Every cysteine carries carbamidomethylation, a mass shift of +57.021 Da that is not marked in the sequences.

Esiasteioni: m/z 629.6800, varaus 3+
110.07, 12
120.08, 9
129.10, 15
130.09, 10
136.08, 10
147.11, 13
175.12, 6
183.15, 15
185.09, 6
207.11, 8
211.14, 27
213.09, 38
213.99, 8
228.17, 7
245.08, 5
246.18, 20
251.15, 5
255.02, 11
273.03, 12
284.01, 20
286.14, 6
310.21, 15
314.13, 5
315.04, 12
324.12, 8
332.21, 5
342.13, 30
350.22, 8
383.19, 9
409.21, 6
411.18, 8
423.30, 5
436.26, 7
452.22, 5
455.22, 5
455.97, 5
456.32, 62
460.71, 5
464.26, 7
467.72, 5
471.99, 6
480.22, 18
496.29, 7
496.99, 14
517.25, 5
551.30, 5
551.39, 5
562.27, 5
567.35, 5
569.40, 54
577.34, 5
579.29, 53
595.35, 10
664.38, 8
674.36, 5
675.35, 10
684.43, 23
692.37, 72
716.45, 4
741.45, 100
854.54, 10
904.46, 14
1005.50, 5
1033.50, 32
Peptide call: N(+0.98)NLHVLPDELGDLPLVK 55%; NN(+0.98)LHVLPDELGDLPLVK 45%
Source protein: Leucine-rich repeat and calponin homology domain-containing protein 2 (LRCH2, Q5VUJ6)
Location: 235-251
Species: Homo sapiens
Observed mass: 1886.018 Da
What each peak is under the best match: imm H = 110.07; y1-H2O = 129.10; y1-NH3 = 130.09; y1 = 147.11; int LP-CO = 183.15; int PD-CO = 185.09; int LP = 211.14; int PD = 213.09; y2-H2O = 228.17; int DE = 245.08; y2 = 246.18; int LH = 251.15; int LGD = 286.14; int VLP = 310.21; int PDE-H2O = 324.12; int PDE = 342.13; int LHV = 350.22; int GDLP = 383.19; int LPLV = 423.30; a4 = 452.22; int LPDE = 455.22; y4 = 456.32; b4 = 480.22; b9++ = 517.25; a5 = 551.30; y5 = 569.40; b5 = 579.29; a6 = 664.38; b6-H2O = 674.36; y6 = 684.43; b6 = 692.37; y7 = 741.45; y8 = 854.54; b8 = 904.46; a9 = 1005.50; b9 = 1033.50

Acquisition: Source organism: Homo sapiens. enzyme=trypsin. Precursors were fragmented using HCD.